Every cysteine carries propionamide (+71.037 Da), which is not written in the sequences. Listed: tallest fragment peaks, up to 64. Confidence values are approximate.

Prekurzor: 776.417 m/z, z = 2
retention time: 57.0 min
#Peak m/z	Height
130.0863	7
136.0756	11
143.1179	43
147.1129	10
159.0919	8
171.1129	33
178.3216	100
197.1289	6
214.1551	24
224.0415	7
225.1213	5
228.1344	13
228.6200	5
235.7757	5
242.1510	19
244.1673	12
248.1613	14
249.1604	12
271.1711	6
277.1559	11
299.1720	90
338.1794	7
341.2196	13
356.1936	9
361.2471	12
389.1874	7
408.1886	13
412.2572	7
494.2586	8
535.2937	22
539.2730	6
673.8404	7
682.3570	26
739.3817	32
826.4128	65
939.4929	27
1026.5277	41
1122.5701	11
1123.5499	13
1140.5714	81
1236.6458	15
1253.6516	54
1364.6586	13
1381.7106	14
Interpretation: AVQLNSLSGFCLTK (0.99)
Modifications: only the fixed ones
Formula: C68H114N18O21S
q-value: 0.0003
Residues whose order the peaks leave open: A1-V2
Fragment annotation: 147.1129 = y1+ | 248.1613 = y2+ | 361.2471 = y3+ | 535.2937 = y4+ | 682.3570 = y5+ | 739.3817 = y6+ | 826.4128 = y7+ | 939.4929 = y8+ | 1026.5277 = y9+ | 1140.5714 = y10+ | 1253.6516 = y11+ | 1381.7106 = y12+ | 171.1129 = b2+ | 299.1720 = b3+ | 412.2572 = b4+ | 130.0863 = y1-NH3+ | 1122.5701 = y10-H2O+ | 1123.5499 = y10-NH3+ | 1236.6458 = y11-NH3+ | 143.1179 = a2+ | 271.1711 = a3+ | 214.1551 = int(QL-CO) | 228.1344 = int(VQ) | 242.1510 = int(QL) | 341.2196 = int(VQL) | 356.1936 = int(QLN) | 389.1874 = int(CLT)

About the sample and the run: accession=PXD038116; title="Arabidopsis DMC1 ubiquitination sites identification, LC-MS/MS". Conditions of this sample: organism: Arabidopsis thaliana; material: recombinant DMC1 protein purified from Escherichia coli; treatment: in vitro ubiquitination assay. Digestion of the proteins employed trypsin. MS instrument: Orbitrap Fusion Lumos.